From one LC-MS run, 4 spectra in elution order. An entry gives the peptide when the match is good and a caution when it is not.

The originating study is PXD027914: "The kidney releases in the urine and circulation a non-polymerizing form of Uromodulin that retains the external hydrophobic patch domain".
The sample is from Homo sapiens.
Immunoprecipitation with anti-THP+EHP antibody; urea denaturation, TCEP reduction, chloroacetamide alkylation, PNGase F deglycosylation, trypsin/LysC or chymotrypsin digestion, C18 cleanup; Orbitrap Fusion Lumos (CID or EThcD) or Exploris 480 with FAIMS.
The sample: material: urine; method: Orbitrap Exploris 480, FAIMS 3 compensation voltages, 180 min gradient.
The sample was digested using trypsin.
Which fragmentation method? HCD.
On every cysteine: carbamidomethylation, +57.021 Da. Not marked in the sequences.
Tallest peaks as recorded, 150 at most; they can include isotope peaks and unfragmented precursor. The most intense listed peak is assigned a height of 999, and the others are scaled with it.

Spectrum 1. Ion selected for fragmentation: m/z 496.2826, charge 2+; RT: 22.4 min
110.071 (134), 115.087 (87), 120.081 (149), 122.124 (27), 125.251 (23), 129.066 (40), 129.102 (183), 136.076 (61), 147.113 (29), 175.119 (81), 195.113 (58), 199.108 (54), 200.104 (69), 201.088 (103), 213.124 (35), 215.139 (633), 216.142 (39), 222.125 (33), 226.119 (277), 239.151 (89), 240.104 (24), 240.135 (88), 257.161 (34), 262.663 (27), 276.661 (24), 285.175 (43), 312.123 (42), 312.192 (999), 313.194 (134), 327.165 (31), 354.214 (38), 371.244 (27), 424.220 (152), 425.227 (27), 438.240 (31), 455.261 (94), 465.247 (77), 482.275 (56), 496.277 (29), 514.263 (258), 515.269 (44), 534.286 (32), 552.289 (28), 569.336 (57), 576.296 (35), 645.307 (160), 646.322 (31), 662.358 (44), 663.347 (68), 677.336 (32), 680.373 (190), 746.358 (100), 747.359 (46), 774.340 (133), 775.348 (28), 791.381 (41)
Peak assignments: 215.14 -> y2+, 312.19 -> y3+, 257.16 -> b2+, 354.21 -> b3+, 455.26 -> b4+, 276.66 -> b5++, 680.37 -> b6+, 239.15 -> b2-H2O+, 240.14 -> b2-NH3+, 662.36 -> b6-H2O+, 663.35 -> b6-NH3+, 195.11 -> internal PP, 199.11 -> internal PT, 226.12 -> internal QP, 327.17 -> internal QPT, 424.22 -> internal QPTP, 216.14 -> y2+ iso1, 313.19 -> y3+ iso1, 425.23 -> internal QPTP iso1
Best candidate: KQPTPQPPV, 0.99

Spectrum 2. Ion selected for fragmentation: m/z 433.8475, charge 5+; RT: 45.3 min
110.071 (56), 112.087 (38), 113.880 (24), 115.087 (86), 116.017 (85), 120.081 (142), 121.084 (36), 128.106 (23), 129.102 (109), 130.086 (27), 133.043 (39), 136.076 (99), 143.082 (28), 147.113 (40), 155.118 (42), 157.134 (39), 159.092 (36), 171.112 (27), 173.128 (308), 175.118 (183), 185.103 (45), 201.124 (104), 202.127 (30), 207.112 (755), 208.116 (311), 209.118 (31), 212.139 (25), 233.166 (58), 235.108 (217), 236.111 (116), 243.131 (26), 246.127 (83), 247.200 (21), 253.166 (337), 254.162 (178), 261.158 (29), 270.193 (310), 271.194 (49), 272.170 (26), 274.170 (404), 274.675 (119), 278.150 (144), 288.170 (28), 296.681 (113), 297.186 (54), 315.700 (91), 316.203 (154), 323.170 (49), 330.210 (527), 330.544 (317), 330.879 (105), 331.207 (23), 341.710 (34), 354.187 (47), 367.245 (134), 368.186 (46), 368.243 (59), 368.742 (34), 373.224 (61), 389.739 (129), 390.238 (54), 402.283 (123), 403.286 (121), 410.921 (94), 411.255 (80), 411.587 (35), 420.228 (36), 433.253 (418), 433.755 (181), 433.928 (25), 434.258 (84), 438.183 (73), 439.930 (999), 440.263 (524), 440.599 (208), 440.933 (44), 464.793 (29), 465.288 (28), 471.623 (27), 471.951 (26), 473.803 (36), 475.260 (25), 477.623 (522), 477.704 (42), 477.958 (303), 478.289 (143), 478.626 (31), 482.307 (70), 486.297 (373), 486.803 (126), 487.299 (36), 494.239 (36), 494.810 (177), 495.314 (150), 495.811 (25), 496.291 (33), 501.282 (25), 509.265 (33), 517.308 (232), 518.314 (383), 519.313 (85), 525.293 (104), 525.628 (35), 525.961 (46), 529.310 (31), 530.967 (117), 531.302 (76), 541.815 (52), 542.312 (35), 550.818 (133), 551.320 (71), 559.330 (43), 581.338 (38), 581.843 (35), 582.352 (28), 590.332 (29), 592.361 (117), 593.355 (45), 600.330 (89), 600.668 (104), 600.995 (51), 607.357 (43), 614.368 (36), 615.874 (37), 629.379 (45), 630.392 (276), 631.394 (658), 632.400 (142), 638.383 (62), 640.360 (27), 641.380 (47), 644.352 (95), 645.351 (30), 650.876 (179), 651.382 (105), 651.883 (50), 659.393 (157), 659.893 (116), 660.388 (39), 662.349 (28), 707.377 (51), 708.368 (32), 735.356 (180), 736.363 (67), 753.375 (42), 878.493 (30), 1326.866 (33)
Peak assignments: 175.12 -> y1+, 272.17 -> y2+, 482.31 -> y4+, 494.81 -> y8++, 330.21 -> y8+++, 559.33 -> y9++, 373.22 -> y9+++, 615.87 -> y10++, 410.92 -> y10+++, 659.39 -> y11++, 439.93 -> y11+++, 477.62 -> y12+++, 530.97 -> y13+++, 600.33 -> y15+++, 270.19 -> b2+, 367.25 -> b3+, 288.17 -> b5++, 735.36 -> b6+, 368.19 -> b6++, 254.16 -> y2-H2O+, 486.30 -> y8-NH3++, 550.82 -> y9-NH3++, 607.36 -> y10-NH3++, 650.88 -> y11-NH3++, 253.17 -> b2-NH3+, 173.13 -> internal IS-CO, 201.12 -> internal IS, 496.29 -> internal LEPR, 112.09 -> immonium R-NH3, 133.04 -> immonium C(cam), 202.13 -> internal IS iso1, 271.19 -> b2+ iso1, 330.54 -> y8+++ iso1, 330.88 -> y8+++ iso2, 411.26 -> y10+++ iso1, 411.59 -> y10+++ iso2, 440.26 -> y11+++ iso1, 440.60 -> y11+++ iso2, 440.93 -> y11+++ iso3, 477.96 -> y12+++ iso1, 478.29 -> y12+++ iso2, 478.63 -> y12+++ iso3, 486.80 -> y8-NH3++ iso1, 495.31 -> y8++ iso1, 495.81 -> y8++ iso2, 531.30 -> y13+++ iso1, 551.32 -> y9-NH3++ iso1, 600.67 -> y15+++ iso1, 651.38 -> y11-NH3++ iso1, 651.88 -> y11-NH3++ iso2, 659.89 -> y11++ iso1, 660.39 -> y11++ iso2, 736.36 -> b6+ iso1
Best candidate: LRPE[-18.0106]PCISLEPRPRPLPR, 0.75

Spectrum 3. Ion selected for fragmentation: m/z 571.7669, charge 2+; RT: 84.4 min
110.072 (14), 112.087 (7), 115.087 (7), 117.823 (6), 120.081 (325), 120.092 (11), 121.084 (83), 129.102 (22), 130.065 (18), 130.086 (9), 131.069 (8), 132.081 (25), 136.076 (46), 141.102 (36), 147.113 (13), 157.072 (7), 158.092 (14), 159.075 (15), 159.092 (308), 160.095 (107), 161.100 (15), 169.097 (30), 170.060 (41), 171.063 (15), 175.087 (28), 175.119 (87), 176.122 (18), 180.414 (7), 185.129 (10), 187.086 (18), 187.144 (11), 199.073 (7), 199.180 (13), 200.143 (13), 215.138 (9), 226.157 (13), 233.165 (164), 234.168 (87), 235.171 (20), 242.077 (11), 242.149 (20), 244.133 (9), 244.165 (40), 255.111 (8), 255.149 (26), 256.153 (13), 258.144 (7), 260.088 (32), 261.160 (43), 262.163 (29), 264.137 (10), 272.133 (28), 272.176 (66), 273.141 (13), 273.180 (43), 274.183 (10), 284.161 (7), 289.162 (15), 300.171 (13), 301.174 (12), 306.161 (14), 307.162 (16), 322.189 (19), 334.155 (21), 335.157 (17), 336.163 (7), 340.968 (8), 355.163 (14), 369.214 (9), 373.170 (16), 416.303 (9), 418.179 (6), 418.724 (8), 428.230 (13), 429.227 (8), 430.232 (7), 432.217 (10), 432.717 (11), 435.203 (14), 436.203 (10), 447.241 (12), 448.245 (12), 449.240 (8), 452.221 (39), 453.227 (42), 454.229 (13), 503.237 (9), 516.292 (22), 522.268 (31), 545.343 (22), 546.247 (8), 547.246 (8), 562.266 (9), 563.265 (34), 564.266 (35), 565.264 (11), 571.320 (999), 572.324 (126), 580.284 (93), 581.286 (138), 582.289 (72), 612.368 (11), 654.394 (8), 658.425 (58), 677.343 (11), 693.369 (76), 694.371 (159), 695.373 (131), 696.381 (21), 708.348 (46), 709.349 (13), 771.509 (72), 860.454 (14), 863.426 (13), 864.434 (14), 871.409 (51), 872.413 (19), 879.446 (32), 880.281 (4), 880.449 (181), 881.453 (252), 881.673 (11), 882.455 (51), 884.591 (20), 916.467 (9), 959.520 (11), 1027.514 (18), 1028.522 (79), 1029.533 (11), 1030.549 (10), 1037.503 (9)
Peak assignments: 175.12 -> y1+, 322.19 -> y2+, 522.27 -> y4+, 708.35 -> y5+, 871.41 -> y6+, 1027.51 -> y8+, 158.09 -> y1-NH3+, 244.13 -> a3+, 112.09 -> immonium R-NH3, 120.08 -> immonium F, 136.08 -> immonium Y, 159.09 -> immonium W, 121.08 -> immonium F iso1, 176.12 -> y1+ iso1, 709.35 -> y5+ iso1, 872.41 -> y6+ iso1
Best candidate: DGVYWAEFR, 0.75

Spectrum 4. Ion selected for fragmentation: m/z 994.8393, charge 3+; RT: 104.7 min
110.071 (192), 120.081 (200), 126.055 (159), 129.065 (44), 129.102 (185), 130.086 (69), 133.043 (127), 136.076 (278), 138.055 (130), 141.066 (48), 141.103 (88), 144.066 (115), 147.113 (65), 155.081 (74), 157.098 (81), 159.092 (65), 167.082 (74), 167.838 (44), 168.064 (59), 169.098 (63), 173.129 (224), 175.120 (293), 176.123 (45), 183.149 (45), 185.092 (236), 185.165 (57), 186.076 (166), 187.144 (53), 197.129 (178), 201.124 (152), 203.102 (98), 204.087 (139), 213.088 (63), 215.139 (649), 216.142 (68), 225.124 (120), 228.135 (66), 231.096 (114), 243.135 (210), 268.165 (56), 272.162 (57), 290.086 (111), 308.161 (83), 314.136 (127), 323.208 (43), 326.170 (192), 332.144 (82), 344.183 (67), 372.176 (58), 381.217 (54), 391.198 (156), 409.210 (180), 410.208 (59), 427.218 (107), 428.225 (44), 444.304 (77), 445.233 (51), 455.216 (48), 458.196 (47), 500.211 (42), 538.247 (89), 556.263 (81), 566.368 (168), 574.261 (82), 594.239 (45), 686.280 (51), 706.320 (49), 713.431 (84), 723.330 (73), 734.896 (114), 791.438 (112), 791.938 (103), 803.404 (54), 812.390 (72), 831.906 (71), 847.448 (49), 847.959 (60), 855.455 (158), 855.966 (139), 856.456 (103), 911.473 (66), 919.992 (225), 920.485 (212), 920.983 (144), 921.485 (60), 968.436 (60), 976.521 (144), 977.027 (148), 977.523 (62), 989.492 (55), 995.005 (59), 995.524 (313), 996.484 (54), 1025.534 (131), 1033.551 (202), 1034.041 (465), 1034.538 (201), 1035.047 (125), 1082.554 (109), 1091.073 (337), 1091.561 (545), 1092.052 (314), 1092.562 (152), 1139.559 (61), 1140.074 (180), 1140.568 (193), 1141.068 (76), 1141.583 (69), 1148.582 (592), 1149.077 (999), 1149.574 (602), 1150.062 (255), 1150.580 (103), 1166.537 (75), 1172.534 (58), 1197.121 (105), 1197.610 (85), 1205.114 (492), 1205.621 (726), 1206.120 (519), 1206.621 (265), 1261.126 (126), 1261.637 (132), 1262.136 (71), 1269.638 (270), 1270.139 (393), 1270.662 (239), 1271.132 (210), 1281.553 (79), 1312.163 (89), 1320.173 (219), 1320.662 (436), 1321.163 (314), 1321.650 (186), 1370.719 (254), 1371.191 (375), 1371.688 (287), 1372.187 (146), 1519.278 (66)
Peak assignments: 175.12 -> y1+, 444.30 -> y3+, 734.90 -> y12++, 791.44 -> y13++, 855.46 -> y14++, 919.99 -> y15++, 976.52 -> y16++, 1033.55 -> y17++, 1091.07 -> y18++, 1148.58 -> y19++, 1205.11 -> y20++, 1269.64 -> y21++, 1320.17 -> y22++, 243.14 -> b2+, 344.18 -> b3+, 445.23 -> b4+, 574.26 -> b5+, 911.47 -> y15-NH3++, 1082.55 -> y18-NH3++, 1139.56 -> y19-H2O++, 1140.07 -> y19-NH3++, 1261.13 -> y21-NH3++, 225.12 -> b2-H2O+, 326.17 -> b3-H2O+, 427.22 -> b4-H2O+, 556.26 -> b5-H2O+, 215.14 -> a2+, 314.14 -> internal TTE-H2O, 332.14 -> internal TTE, 136.08 -> immonium Y, 176.12 -> y1+ iso1, 216.14 -> a2+ iso1, 428.23 -> b4-H2O+ iso1, 791.94 -> y13++ iso1, 920.49 -> y15++ iso1, 920.98 -> y15++ iso2, 921.49 -> y15++ iso3, 977.03 -> y16++ iso1, 977.52 -> y16++ iso2, 1140.57 -> y19-NH3++ iso1, 1141.07 -> y19-NH3++ iso2, 1149.08 -> y19++ iso1, 1149.57 -> y19++ iso2, 1205.62 -> y20++ iso1, 1206.12 -> y20++ iso2, 1206.62 -> y20++ iso3, 1261.64 -> y21-NH3++ iso1, 1262.14 -> y21-NH3++ iso2, 1270.14 -> y21++ iso1
Best candidate: ELTTEIDN[+0.9840]NIEQISSYKSEITELRR, 0.65; else ELTTEIDNN[+0.9840]IEQISSYKSEITELRR, 0.30
Localization is not certain.